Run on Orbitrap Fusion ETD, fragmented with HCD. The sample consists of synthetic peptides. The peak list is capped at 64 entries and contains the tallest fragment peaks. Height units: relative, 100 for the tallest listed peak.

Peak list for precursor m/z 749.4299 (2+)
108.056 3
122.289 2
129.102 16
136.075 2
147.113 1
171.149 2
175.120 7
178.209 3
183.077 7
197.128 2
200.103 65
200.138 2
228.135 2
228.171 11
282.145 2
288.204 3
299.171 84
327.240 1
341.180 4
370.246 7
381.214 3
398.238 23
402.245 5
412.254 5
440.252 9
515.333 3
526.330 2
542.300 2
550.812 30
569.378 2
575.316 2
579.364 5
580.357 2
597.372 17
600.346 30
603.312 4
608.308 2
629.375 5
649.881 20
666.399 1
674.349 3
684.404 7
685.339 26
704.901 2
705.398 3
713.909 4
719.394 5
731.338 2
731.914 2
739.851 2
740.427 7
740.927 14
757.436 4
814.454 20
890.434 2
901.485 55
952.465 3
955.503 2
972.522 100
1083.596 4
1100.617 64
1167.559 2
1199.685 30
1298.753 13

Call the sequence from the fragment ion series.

For precursor m/z 749.4299 and charge 2+: neutral mass 1496.845 Da.

Stepping through the y ions from the C-terminus, beginning from water plus a proton (19.018):
y1 175.120: +156.102 = R
y2 288.204: +113.084 = L/I
y3 402.245: +114.041 = N
y4 515.333: +113.088 = L/I
y5 629.375: +114.042 = N
y6 757.436: +128.061 = Q
y7 814.454: +57.018 = G
y8 901.485: +87.031 = S
y9 972.522: +71.037 = A
y10 1100.617: +128.095 = K
y11 1199.685: +99.068 = V
y12 1298.753: +99.068 = V
Last y ion to whole peptide (MH+): 199.10 = a gap consistent with A + Q

b series from the N-terminal end, starting value H+ (1.007):
b2 200.103: +199.096 = a gap consistent with A + Q
b3 299.171: +99.068 = V
b4 398.238: +99.067 = V
b5 526.330: +128.092 = K
b6 597.372: +71.042 = A
b7 684.404: +87.032 = S

These singly charged ions give only part of the sequence: [gap 199.096]VVKASGQNLNLR. Any L could be I.

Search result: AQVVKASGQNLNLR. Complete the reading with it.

- AQ: calculated 199.096, observed 199.096
Calculated mass 1496.842 Da; observed 1496.845 Da.

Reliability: very strong, 99%
Peaks accounted for: 175.120 (y(1)); 288.204 (y(2)); 402.245 (y(3)); 515.333 (y(4)); 629.375 (y(5)); 757.436 (y(6)); 814.454 (y(7)); 901.485 (y(8)); 972.522 (y(9)); 1100.617 (y(10)); 550.812 (y(10)^2+); 1199.685 (y(11)); 600.346 (y(11)^2+); 1298.753 (y(12)); 649.881 (y(12)^2+); 713.909 (y(13)^2+); 200.103 (b(2)); 299.171 (b(3)); 398.238 (b(4)); 526.330 (b(5)); 597.372 (b(6)); 684.404 (b(7)); 955.503 (y(9)-NH3); 1083.596 (y(10)-NH3); 542.300 (y(10)-NH3^2+); 704.901 (y(13)-H2O^2+); 705.398 (y(13)-NH3^2+); 183.077 (b(2)-NH3); 282.145 (b(3)-NH3); 381.214 (b(4)-NH3); 579.364 (b(6)-H2O); 666.399 (b(7)-H2O); 370.246 (a(4)); 569.378 (a(6)); 740.427 (precursor-H2O^2+); 200.138 (internal-KA); 228.135 (internal-QV); 228.171 (internal-VK); 327.240 (internal-VVK); 580.357 (b(6)-H2O M+1)